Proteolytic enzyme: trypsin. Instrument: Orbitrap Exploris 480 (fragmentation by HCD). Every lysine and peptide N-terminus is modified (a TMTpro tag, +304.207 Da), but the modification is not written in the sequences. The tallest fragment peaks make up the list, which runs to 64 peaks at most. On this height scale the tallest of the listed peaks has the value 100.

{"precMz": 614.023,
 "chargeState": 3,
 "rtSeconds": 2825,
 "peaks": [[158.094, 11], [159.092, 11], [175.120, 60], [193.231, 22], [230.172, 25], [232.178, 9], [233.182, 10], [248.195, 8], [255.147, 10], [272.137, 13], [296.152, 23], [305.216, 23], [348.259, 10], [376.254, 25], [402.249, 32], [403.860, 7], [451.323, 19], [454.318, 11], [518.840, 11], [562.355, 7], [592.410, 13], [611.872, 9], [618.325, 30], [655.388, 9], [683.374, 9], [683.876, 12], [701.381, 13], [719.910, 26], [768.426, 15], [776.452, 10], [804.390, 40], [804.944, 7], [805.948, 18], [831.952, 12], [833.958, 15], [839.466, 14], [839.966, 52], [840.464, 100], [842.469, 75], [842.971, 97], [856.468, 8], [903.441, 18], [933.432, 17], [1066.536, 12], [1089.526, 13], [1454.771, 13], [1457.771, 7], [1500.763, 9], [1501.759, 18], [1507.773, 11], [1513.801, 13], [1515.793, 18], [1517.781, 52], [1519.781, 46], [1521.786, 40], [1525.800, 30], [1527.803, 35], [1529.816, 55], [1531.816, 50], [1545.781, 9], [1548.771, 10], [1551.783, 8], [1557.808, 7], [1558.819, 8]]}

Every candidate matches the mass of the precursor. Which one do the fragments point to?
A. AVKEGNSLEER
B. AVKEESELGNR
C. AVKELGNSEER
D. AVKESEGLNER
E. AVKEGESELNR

Answer: E (AVKEGESELNR).

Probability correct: 99%
Annotated peaks: y1 (175.120) | y7 (804.390) | y3 (402.249) | y5 (618.325) | b8 2+ (719.910) | b1 (376.254) | cleaved tag (305.216) | y8 (933.432) | y2-NH3 (272.137) | y9 2+ isotope (683.876) | b4 2+ (518.840) | y1-NH3 (158.094) | b3 2+ (454.318) | b9 2+ (776.452) | a1 (348.259) | b7 2+ (655.388) | b6 2+ (611.872) | y9 2+ (683.374)